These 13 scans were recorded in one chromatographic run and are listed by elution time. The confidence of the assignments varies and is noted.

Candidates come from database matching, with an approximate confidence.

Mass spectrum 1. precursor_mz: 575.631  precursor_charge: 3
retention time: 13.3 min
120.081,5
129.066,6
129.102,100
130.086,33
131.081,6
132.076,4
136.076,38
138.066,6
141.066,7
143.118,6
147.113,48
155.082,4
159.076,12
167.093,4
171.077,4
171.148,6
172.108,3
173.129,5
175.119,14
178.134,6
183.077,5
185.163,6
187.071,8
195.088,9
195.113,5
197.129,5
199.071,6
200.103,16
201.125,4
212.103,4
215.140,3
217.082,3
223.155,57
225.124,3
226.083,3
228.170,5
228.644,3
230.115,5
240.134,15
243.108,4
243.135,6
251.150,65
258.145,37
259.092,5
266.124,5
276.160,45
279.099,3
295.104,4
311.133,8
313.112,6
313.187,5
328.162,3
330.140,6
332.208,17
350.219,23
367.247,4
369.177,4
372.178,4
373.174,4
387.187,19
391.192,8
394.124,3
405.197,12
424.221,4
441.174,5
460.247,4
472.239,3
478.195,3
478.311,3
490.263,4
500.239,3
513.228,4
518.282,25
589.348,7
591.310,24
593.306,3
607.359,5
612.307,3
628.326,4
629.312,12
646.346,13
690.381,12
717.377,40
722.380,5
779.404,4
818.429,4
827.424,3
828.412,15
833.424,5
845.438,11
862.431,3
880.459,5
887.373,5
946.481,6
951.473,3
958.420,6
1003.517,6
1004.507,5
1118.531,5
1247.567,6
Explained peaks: -
Candidate sequences: no reliable match

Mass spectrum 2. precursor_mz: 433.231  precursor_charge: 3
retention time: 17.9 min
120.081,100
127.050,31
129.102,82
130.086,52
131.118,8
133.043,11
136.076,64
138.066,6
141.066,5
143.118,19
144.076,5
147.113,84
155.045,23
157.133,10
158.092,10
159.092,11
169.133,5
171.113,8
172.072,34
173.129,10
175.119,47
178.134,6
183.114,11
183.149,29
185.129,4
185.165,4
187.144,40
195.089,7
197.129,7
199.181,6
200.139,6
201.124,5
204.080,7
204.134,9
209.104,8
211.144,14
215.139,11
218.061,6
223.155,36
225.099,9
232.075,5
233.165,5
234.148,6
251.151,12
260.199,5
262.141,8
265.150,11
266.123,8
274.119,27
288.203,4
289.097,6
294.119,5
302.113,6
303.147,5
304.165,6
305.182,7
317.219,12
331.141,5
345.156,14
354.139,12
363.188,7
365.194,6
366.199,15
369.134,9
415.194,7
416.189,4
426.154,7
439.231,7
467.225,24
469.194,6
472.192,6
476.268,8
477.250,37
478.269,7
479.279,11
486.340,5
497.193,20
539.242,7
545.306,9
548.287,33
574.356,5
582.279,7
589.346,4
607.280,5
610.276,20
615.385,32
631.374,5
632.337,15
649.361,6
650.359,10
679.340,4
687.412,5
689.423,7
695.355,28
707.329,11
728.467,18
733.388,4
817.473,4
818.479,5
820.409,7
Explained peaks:
- y1 +K, 147.113
- y2 +D, 262.141
- y3 +T, 363.188
- y4 +I, 476.268
- y5 +I, 589.346
- b2 +IC(cam), 274.119
- b3 +A, 345.156
- b5 +HG, 539.242
- b6 +A, 610.276
- b7 +P, 707.329
- b8 +I, 820.409
- y1-H2O, 129.102
- y1-NH3, 130.086
- a6, 582.279
- C(cam) immonium, 133.043
Candidate sequences:
- IC(cam)AHGAPIITDK with an M+2 precursor	near certain

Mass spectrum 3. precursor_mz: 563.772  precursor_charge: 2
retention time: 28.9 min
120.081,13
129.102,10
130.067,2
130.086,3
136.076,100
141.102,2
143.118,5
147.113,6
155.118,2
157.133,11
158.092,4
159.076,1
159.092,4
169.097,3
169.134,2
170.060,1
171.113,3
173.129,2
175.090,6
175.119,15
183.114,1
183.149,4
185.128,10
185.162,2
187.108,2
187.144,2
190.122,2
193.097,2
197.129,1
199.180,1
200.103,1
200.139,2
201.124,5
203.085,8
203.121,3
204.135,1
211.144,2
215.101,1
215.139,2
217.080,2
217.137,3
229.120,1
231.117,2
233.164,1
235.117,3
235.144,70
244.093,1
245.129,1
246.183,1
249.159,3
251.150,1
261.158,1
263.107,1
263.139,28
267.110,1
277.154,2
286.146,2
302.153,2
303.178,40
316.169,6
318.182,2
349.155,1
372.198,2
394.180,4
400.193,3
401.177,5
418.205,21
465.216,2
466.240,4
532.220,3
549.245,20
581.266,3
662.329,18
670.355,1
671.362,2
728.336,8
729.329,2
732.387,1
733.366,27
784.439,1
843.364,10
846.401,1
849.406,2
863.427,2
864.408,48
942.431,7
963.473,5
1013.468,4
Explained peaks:
- y1 +R, 175.119
- y3 +GA, 303.178
- y4 +N(deam), 418.205
- y5 +M, 549.245
- y6 +L, 662.329
- y7 +A, 733.366
- y8 +M, 864.408
- y9 +V, 963.473
- b2 +YV, 263.139
- b3 +M, 394.180
- b4 +A, 465.216
- y1-NH3, 158.092
- y4-H2O, 400.193
- y4-NH3, 401.177
- y5-NH3, 532.220
- b2-H2O, 245.129
- a2, 235.144
- AL-CO internal, 157.133
- MA-CO internal, 175.090
- AL internal, 185.128
- MA internal, 203.085
- VM-CO internal, 203.121
- VM internal, 231.117
- N(deam)GA internal, 244.093
- VMA internal, 302.153
- MAL internal, 316.169
- Y immonium, 136.076
Candidate sequences:
- YVMALMN(deam)GAR	near certain

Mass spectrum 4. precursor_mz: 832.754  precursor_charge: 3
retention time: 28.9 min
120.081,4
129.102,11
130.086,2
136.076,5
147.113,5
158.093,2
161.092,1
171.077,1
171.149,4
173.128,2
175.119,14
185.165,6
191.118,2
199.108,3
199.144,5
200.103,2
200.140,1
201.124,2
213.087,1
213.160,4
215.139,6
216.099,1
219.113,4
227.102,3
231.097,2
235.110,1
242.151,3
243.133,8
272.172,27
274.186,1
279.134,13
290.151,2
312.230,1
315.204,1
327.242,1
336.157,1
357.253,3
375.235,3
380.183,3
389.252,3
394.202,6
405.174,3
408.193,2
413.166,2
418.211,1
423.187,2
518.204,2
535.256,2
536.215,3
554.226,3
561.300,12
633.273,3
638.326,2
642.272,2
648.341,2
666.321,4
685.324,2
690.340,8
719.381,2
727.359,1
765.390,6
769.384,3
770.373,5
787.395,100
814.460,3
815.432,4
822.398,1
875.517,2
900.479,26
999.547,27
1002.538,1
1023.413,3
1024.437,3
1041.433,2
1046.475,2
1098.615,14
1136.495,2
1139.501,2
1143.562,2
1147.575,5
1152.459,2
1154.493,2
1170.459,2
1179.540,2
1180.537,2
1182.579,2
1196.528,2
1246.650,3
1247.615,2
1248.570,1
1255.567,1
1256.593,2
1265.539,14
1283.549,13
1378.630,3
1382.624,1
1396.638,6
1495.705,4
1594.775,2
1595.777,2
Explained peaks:
- y1 +R, 175.119
- y2 +V, 274.186
- y3 +T, 375.235
- y5 +GE, 561.300
- y6 +E, 690.340
- y7 +P, 787.395
- y7 2+, 394.202
- y8 +I, 900.479
- y9 +V, 999.547
- y10 +V, 1098.615
- b2 +IE, 243.133
- b6, 666.321
- b7 +V, 765.390
- b11, 1139.501
- b12 +G, 1196.528
- b13 +S, 1283.549
- b13 2+, 642.272
- b14 +I, 1396.638
- b15 +V, 1495.705
- b16 +V, 1594.775
- y1-NH3, 158.093
- y7-H2O, 769.384
- y7-NH3, 770.373
- y23-NH3 2+, 1182.579
- b13-H2O, 1265.539
- b13-H2O 2+, 633.273
- b14-H2O, 1378.630
- a2, 215.139
- a6, 638.326
- VV-CO internal, 171.149
- SI-CO internal, 173.128
- IV-CO internal, 185.165
- PE-CO internal, 199.108
- VV internal, 199.144
- SI internal, 201.124
- ET-H2O internal, 213.087
- IV internal, 213.160
- TN internal, 216.099
- PE internal, 227.102
- ET internal, 231.097
- IVV internal, 312.230
- PEGE internal, 413.166
- b16 isotope, 1595.777
Candidate sequences:
- IETNAHVGSDDGSIVVIPEGETVR with an M+2 precursor	near certain

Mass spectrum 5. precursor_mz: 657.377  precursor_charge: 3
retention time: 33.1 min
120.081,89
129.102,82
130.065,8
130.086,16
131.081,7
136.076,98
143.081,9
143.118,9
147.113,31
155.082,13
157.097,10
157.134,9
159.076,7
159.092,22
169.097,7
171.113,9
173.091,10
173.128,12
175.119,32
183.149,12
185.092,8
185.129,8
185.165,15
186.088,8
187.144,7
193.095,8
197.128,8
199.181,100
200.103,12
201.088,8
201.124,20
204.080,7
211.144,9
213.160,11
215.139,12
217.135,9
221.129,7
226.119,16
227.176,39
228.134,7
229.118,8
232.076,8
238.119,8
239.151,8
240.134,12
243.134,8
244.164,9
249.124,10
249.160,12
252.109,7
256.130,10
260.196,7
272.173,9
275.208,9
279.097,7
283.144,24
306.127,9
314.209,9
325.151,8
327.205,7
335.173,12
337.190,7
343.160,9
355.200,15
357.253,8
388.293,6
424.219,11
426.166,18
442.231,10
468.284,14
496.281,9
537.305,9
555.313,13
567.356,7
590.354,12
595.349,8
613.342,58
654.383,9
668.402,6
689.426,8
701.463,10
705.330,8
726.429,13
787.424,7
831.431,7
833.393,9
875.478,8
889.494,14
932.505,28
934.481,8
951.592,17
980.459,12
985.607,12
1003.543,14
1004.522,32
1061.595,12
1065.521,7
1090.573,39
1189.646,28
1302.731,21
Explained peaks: -
Candidate sequences: unassigned

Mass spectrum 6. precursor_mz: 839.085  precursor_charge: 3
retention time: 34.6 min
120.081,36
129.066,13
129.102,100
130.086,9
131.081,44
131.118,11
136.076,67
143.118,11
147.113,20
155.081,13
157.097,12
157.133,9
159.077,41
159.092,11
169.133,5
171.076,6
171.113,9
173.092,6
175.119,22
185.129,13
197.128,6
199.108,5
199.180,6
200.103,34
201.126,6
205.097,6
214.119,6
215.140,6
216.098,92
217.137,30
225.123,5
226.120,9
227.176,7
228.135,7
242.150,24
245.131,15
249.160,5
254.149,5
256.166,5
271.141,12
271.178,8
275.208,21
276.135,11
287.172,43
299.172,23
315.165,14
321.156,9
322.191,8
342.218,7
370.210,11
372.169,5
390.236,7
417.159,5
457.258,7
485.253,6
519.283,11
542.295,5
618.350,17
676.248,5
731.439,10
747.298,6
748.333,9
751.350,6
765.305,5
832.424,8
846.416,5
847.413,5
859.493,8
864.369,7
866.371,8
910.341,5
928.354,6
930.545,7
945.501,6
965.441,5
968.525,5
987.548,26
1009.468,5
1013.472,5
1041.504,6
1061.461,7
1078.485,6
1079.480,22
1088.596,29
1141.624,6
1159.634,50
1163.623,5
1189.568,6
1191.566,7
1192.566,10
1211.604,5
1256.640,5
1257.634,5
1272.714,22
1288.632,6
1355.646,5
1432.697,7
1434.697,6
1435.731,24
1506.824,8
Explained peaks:
- y1 +K, 147.113
- y2 +K, 275.208
- y3 +D, 390.236
- y4 +E, 519.283
- y5 +V, 618.350
- y6 +I, 731.439
- y7 +Q, 859.493
- y9 +GA, 987.548
- y10 +T, 1088.596
- y11 +A, 1159.634
- y12 +I, 1272.714
- y14 +AY, 1506.824
- b2 +SA, 159.077
- b3 +G, 216.098
- b4 +V, 315.165
- b12, 1079.480
- y1-H2O, 129.102
- y1-NH3, 130.086
- y8-NH3 2+, 457.258
- y11-H2O, 1141.624
- b12-H2O, 1061.461
- a2, 131.081
- a4, 287.172
- AG internal, 129.066
- AT-H2O internal, 155.081
- GV internal, 157.097
- IA-CO internal, 157.133
- AT internal, 173.092
- IA internal, 185.129
- AQ internal, 200.103
- GF internal, 205.097
- GVG internal, 214.119
- AGV internal, 228.135
- QI internal, 242.150
- GAQI internal, 370.210
- TDEA internal, 417.159
- F immonium, 120.081
- Y immonium, 136.076
Candidate sequences:
- SAGVGSGFTDEAYIATGAQIVEDKK with an M+1 precursor	near certain

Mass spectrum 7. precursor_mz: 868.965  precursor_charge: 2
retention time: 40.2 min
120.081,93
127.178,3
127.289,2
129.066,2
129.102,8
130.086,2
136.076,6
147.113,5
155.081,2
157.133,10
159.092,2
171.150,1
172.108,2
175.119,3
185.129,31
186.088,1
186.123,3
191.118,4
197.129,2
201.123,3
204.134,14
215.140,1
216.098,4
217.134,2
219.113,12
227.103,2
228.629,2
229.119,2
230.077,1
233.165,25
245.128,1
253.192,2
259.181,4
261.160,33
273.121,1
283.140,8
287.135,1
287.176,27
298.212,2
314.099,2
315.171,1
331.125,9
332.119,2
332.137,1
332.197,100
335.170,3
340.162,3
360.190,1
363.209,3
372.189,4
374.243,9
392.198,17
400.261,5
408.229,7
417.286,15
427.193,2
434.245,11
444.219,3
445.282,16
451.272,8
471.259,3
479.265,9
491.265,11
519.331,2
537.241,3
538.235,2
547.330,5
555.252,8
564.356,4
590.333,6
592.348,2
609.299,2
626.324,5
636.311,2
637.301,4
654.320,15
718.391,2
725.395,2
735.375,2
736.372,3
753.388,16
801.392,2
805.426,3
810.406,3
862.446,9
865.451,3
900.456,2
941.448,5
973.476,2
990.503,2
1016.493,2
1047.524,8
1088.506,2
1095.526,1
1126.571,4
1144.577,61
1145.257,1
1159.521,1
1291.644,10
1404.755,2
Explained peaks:
- y1 +K, 147.113
- y2 +G, 204.134
- y4 +GM, 392.198
- y5 +V, 491.265
- y6 +V, 590.333
- y7 +Q, 718.391
- y8 +S, 805.426
- y9 +G, 862.446
- y10 +Q, 990.503
- y11 +G, 1047.524
- y12 +P, 1144.577
- y13 +F, 1291.644
- b2 +LA, 185.129
- b3 +F, 332.197
- b4 +L, 445.282
- b5 +F, 592.348
- y1-H2O, 129.102
- y1-NH3, 130.086
- y2-H2O, 186.123
- y10-NH3, 973.476
- y12-H2O, 1126.571
- a2, 157.133
- a4, 417.286
- a5, 564.356
- PG internal, 155.081
- GQ internal, 186.088
- AF-CO internal, 191.118
- SQ internal, 216.098
- FP-CO internal, 217.134
- AF internal, 219.113
- FL-CO internal, 233.165
- FP internal, 245.128
- FL internal, 261.160
- QGS internal, 273.121
- PGQ internal, 283.140
- PGQG internal, 340.162
- GSQV internal, 372.189
- FLF internal, 408.229
- PGQGS internal, 427.193
- AFLF internal, 479.265
- PGQGSQ internal, 555.252
- F immonium, 120.081
Candidate sequences:
- LAFLFPGQGSQVVGMGK with an M+1 precursor	near certain

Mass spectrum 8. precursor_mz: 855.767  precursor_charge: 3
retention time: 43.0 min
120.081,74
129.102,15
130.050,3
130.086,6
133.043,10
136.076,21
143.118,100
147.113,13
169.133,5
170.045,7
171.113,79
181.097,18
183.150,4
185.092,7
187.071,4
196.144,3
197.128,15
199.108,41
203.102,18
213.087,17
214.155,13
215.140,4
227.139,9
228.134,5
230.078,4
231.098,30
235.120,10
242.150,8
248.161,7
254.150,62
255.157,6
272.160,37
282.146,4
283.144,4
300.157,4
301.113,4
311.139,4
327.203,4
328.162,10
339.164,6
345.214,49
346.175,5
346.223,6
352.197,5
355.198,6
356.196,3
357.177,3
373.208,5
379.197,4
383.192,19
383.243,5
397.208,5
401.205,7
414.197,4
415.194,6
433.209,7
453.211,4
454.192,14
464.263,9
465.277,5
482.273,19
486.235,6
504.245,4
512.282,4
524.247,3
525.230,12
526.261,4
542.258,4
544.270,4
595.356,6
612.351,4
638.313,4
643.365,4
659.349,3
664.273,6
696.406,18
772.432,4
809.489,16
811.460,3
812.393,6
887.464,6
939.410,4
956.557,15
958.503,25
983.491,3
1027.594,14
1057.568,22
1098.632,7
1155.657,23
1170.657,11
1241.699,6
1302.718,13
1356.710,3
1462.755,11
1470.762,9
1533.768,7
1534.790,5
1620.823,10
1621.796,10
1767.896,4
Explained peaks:
- y1 +K, 147.113
- y2 +T, 248.161
- y3 +P, 345.214
- y4 +H, 482.273
- y5 +L, 595.356
- y6 +T, 696.406
- y7 +L, 809.489
- y8 +F, 956.557
- y9 +A, 1027.594
- y10 +A, 1098.632
- y11 +G, 1155.657
- y12 +F, 1302.718
- y13 +C(cam), 1462.755
- y15 +SA, 1620.823
- y16 +F, 1767.896
- y18 2+ +PT, 983.491
- b2 +GI, 171.113
- b3 +T, 272.160
- b4 +E, 401.205
- y1-H2O, 129.102
- y1-NH3, 130.086
- y3-H2O, 327.203
- y4-H2O, 464.263
- b3-H2O, 254.150
- b4-H2O, 383.192
- a2, 143.118
- a4, 373.208
- PT-H2O internal, 181.097
- IT-H2O internal, 197.128
- PT internal, 199.108
- TE-CO internal, 203.102
- TE-H2O internal, 213.087
- IT internal, 215.140
- TE internal, 231.098
- HP internal, 235.120
- TPT-H2O internal, 282.146
- TPT internal, 300.157
- PTF internal, 346.175
- TLH internal, 352.197
- PTPT internal, 397.208
- PTFS internal, 433.209
- PTFSA internal, 504.245
- PTFSAC(cam) internal, 664.273
- F immonium, 120.081
- C(cam) immonium, 133.043
Candidate sequences:
- GITEPTPTFSAC(cam)FGAAFLTLHPTK with an M+1 precursor	near certain

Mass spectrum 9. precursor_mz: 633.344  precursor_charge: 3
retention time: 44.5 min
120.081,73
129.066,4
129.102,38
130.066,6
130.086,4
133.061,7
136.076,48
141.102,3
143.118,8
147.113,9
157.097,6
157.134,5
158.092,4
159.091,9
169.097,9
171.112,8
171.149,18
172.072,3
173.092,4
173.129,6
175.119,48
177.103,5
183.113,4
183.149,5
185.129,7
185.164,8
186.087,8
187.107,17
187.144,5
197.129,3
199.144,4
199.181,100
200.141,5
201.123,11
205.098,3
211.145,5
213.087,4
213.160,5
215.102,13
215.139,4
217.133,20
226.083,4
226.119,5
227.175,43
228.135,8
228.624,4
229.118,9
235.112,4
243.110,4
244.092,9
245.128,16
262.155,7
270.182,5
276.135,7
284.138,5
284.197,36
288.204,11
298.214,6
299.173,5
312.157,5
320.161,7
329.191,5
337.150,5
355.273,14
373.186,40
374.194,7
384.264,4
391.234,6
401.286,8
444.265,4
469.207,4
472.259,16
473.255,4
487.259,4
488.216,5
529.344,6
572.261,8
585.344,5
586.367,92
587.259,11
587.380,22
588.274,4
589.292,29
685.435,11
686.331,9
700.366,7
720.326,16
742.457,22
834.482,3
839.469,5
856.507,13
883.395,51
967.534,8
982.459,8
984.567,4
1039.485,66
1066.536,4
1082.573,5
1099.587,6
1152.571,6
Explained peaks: -
Candidate sequences: unassigned

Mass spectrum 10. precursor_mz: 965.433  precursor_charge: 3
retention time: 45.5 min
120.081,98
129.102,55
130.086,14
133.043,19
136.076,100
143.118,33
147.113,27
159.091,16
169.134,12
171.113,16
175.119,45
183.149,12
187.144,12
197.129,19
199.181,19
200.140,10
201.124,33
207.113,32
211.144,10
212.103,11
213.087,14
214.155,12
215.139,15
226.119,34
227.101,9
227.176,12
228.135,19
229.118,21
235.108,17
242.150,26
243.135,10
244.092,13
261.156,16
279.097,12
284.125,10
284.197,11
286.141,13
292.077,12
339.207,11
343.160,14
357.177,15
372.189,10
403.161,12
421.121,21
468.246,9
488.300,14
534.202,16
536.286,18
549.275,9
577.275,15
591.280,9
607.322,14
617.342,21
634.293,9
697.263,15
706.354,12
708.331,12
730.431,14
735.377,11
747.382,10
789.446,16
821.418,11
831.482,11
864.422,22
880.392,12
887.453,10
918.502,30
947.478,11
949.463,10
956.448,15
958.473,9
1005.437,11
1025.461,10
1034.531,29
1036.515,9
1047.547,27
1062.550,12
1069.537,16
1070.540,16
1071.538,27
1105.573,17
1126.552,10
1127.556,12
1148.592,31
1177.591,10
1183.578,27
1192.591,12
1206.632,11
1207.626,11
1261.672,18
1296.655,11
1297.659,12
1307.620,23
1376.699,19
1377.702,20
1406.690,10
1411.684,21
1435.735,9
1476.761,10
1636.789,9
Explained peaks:
- y1 +K, 147.113
- y2 +N, 261.156
- y4 +FQ, 536.286
- y5 +A, 607.322
- y6 +Q, 735.377
- y7 +E, 864.422
- y9 +GI, 1034.531
- y10 +A, 1105.573
- y11 +S, 1192.591
- y12 +D, 1307.620
- y13 +V, 1406.690
- b2 +MC(cam), 292.077
- b3 +E, 421.121
- b4 +L, 534.202
- b5 +Y, 697.263
- y1-H2O, 129.102
- y1-NH3, 130.086
- y3-NH3, 372.189
- AGI internal, 242.150
- F immonium, 120.081
- C(cam) immonium, 133.043
- Y immonium, 136.076
Candidate sequences:
- MC(cam)ELYPDTFAC(cam)VVDSAGIEQAFQNK with an M+1 precursor	near certain
Organism: Gallus gallus

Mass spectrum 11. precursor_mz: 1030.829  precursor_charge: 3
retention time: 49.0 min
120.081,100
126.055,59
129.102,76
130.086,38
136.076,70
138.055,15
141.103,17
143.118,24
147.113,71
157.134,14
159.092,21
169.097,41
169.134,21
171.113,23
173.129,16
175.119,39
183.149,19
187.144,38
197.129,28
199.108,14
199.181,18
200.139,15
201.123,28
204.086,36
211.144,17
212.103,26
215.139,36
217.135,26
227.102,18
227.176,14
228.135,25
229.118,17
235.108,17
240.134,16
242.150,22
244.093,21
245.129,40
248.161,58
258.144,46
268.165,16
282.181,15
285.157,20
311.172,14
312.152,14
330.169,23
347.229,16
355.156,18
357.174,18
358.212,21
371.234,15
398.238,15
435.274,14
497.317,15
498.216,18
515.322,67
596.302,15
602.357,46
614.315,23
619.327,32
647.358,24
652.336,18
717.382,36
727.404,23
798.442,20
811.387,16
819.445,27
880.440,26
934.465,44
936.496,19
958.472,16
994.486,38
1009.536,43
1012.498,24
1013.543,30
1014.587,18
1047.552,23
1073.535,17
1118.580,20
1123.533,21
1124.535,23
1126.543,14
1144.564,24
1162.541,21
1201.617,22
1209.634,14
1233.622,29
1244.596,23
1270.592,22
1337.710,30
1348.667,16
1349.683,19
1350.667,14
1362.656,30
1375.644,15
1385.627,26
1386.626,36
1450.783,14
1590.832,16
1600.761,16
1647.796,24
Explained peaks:
- y1 +K, 147.113
- y2 +T, 248.161
- y3 +V, 347.229
- y5 +PA, 515.322
- y6 +S, 602.357
- y7 +D, 717.382
- y8 +Y, 880.440
- y9 +N, 994.486
- y10 +E, 1123.533
- y11 +F, 1270.592
- y12 +D, 1385.627
- b3 +SGL, 258.144
- b4 +L, 371.234
- b6 +DQ, 614.315
- b7 +L, 727.404
- b8 +A, 798.442
- b9 +C(cam), 958.472
- b13, 1244.596
- b14 +M, 1375.644
- y1-H2O, 129.102
- y1-NH3, 130.086
- y4-NH3 2+, 201.123
- y5-H2O, 497.317
- b3-H2O, 240.134
- b6-H2O, 596.302
- PAV internal, 268.165
- TID internal, 330.169
- F immonium, 120.081
- Y immonium, 136.076
- y10 isotope, 1124.535
- y12 isotope, 1386.626
Candidate sequences:
- SGLLDQLAC(cam)ATGGMITIDFENYDSPAVTK with an M+3 precursor	near certain

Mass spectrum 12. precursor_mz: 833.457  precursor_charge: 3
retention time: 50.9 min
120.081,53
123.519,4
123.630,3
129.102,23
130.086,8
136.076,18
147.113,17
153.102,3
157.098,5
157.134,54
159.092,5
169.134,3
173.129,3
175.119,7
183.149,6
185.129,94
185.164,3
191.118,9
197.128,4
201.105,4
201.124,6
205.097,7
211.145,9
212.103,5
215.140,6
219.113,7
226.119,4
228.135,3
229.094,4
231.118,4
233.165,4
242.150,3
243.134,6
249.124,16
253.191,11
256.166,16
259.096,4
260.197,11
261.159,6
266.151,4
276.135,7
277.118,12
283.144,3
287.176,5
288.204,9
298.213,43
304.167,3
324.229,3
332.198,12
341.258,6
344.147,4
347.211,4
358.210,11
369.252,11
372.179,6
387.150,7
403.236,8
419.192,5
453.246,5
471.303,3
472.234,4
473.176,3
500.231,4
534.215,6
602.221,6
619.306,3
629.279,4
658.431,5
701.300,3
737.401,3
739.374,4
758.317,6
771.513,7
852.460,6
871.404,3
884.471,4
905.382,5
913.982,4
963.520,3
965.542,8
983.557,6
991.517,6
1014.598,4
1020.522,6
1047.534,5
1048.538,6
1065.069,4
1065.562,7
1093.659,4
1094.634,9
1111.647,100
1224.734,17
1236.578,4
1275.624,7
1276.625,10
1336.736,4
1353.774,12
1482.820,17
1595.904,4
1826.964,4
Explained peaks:
- y1 +K, 147.113
- y2 +L, 260.197
- y5 +REI, 658.431
- y6 +L, 771.513
- y8 +NE, 1014.598
- y9 +P, 1111.647
- y10 +I, 1224.734
- y11 +E, 1353.774
- y12 +E, 1482.820
- y13 +L, 1595.904
- y17 2+, 991.517
- y18 2+ +F, 1065.069
- b2 +LA, 185.129
- b3 +L, 298.213
- b4 +A, 369.252
- y1-H2O, 129.102
- y1-NH3, 130.086
- y9-NH3, 1094.634
- y11-NH3, 1336.736
- a2, 157.134
- a4, 341.258
- GV internal, 157.098
- IP-CO internal, 183.149
- AF-CO internal, 191.118
- FG internal, 205.097
- IP internal, 211.145
- PN internal, 212.103
- LE-CO internal, 215.140
- AF internal, 219.113
- LE internal, 243.134
- ALA internal, 256.166
- AFG internal, 276.135
- FGV internal, 304.167
- LAF internal, 332.198
- DDL internal, 344.147
- LEE internal, 372.179
- GVDD internal, 387.150
- ALAF internal, 403.236
- FGVD internal, 419.192
- PNELRE internal, 739.374
- F immonium, 120.081
- y18 2+ isotope, 1065.562
Candidate sequences:
- LALAFGVDDLEEIPNELREILK with an M+1 precursor	toss-up
- LALAFGVDDIEEIPNELREILK with an M+1 precursor	toss-up
I/L variants: identical fragment masses.

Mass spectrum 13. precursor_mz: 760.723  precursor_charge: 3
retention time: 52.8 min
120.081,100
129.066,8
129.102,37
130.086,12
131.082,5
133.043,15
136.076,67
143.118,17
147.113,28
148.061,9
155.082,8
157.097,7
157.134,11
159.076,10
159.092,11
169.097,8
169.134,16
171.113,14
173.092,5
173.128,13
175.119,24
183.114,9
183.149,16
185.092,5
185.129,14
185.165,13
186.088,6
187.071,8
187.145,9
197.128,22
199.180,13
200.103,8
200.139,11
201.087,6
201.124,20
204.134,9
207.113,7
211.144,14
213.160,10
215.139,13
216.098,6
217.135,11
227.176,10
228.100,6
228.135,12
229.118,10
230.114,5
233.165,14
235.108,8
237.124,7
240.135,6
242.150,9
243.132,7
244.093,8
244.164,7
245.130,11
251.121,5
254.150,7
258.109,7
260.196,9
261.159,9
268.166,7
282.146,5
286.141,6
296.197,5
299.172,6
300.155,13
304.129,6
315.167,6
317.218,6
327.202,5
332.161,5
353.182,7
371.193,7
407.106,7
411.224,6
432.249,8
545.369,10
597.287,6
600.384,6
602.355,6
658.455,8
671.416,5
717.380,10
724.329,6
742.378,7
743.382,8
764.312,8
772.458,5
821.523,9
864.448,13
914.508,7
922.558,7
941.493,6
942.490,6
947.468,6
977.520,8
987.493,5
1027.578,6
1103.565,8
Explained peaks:
- y1 +K, 147.113
- y2 +L, 260.196
- y3 2+ +L, 187.145
- y5 +TA, 545.369
- y6 +I, 658.455
- y7 +Y, 821.523
- y8 +T, 922.558
- b2 +FS, 235.108
- b7, 724.329
- y1-H2O, 129.102
- y1-NH3, 130.086
- b3-H2O, 304.129
- a2, 207.113
- SPF internal, 332.161
- C(cam)MD internal, 407.106
- PFLC(cam)MD internal, 764.312
- F immonium, 120.081
- C(cam) immonium, 133.043
- Y immonium, 136.076
Candidate sequences:
- FSSASPFLC(cam)MDLTYITALLK with an M+2 precursor	very likely

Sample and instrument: Protease for the digest: trypsin. The fragmentation method was HCD, and the measurements were made on Q Exactive HF.